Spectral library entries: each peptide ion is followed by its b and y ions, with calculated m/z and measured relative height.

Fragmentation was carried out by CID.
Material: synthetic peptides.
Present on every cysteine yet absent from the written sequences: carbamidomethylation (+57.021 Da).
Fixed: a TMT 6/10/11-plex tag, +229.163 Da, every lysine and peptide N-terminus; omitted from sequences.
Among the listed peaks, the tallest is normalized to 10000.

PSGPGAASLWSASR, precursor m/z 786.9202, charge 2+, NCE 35
1. 262.15/110 y(2)
2. 327.22/330 b(1)
3. 333.19/330 y(3)
4. 403.71/330 y(7)²⁺
5. 414.26/2966 b(2)
6. 420.22/989 y(4)
7. 439.23/220 y(8)²⁺
8. 471.28/3186 b(3)
9. 474.75/439 y(9)²⁺
10. 606.30/2197 y(5)
11. 623.81/110 y(13)²⁺
12. 625.35/1978 b(5)
13. 696.39/3955 b(6)
14. 719.38/1318 y(6)
15. 767.42/10000 b(7)
16. 806.42/1758 y(7)
17. 854.46/3406 b(8)
18. 877.45/2966 y(8)
19. 948.49/1428 y(9)
20. 967.54/5386 b(9)
21. 1005.51/1099 y(10)
22. 1102.56/7803 y(11)
23. 1153.62/2966 b(10)
24. 1159.59/5166 y(12)
25. 1240.65/1208 b(11)
26. 1246.62/3186 y(13)
27. 1311.69/1428 b(12)
28. 1398.72/2637 b(13)

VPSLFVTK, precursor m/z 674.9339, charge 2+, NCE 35
1. 329.24/4800 b(1)
2. 376.28/800 y(1)
3. 477.32/1801 y(2)
4. 510.82/300 y(7)²⁺
5. 513.32/300 b(3)
6. 576.39/1300 y(3)
7. 626.41/500 b(4)
8. 723.46/1500 y(4)
9. 773.48/700 b(5)
10. 836.54/400 y(5)
11. 872.54/600 b(6)
12. 923.58/300 y(6)
13. 973.59/300 b(7)
14. 1020.63/10000 y(7)

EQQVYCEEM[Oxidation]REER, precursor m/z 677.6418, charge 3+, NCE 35
1. 304.16/5000 y(2)
2. 615.33/1000 b(3)
3. 714.40/2000 b(4)
4. 864.38/10000 b(11)²⁺
5. 928.90/3999 b(12)²⁺

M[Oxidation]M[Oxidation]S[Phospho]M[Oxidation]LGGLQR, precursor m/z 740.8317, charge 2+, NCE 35
1. 303.18/1801 y(2)
2. 322.20/100 y(6)²⁺
3. 377.21/2000 b(1)
4. 416.26/1100 y(3)
5. 473.28/8999 y(4)
6. 524.24/1100 b(2)
7. 530.30/8799 y(5)
8. 552.73/400 y(9)²⁺
9. 643.39/4399 y(6)
10. 790.42/10000 y(7)
11. 838.27/300 b(4)
12. 951.36/4099 b(5)
13. 957.42/1100 y(8)
14. 1008.38/2300 b(6)
15. 1065.40/1300 b(7)
16. 1104.46/1300 y(9)
17. 1178.49/2100 b(8)
18. 1306.54/3401 b(9)

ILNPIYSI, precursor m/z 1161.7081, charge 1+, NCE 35
1. 343.25/500 b(1)
2. 456.34/1600 b(2)
3. 570.38/6201 b(3)
4. 592.33/600 y(5)
5. 667.43/1700 b(4)
6. 706.38/200 y(6)
7. 780.52/5498 b(5)
8. 819.46/100 y(7)
9. 943.58/10000 b(6)
10. 1030.61/6499 b(7)